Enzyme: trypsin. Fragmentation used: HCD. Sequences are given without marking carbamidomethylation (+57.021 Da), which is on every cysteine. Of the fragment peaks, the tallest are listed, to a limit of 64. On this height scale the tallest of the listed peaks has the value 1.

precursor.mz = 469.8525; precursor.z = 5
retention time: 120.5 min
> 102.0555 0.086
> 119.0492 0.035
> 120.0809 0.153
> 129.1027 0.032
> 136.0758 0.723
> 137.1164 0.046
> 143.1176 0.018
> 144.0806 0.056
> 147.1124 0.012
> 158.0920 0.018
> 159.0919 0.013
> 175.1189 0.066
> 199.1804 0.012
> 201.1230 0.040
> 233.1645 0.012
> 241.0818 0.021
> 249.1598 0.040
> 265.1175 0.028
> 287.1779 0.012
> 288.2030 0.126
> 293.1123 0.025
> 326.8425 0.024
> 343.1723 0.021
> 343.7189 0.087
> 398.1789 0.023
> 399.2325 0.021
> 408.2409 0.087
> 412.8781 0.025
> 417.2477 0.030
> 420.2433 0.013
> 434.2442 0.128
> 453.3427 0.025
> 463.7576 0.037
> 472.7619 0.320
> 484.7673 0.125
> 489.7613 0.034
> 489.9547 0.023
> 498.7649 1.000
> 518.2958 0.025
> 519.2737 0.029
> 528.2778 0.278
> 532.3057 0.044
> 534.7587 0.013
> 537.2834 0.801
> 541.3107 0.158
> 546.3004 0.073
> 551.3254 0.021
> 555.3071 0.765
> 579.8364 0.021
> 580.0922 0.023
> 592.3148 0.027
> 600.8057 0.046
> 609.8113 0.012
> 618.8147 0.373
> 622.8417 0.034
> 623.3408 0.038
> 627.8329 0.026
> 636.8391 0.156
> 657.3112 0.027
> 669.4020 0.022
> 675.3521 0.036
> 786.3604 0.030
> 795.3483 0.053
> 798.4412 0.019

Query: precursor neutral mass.
Computed: 2344.226 Da. Method: (m/z − 1.00728) × 5.

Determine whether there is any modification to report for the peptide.
No reportable modification.

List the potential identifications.
1. GREPTRVAELYEEELRELR (confidence 0.99)

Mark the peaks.
y_1 175.1189, y_2 288.2030, y_3 417.2477, y_4²⁺ 287.1779, y_5²⁺ 343.7189, y_6²⁺ 408.2409, y_7²⁺ 472.7619, y_8²⁺ 537.2834, y_9²⁺ 618.8147, y_9³⁺ 412.8781, y_10²⁺ 675.3521, b_3 343.1723, b_8²⁺ 434.2442, b_9²⁺ 498.7649, b_10²⁺ 555.3071, b_11²⁺ 636.8391, y_1-NH3 158.0920, y_3-H2O 399.2325, y_5-NH3 669.4020, y_6-NH3 798.4412, y_7-H2O²⁺ 463.7576, y_8-H2O²⁺ 528.2778, y_9-H2O²⁺ 609.8113, b_9-H2O²⁺ 489.7613, b_10-H2O²⁺ 546.3004, b_11-H2O²⁺ 627.8329, internal-YE-CO 265.1175, internal-YE 293.1123, immonium E 102.0555, immonium Y 136.0758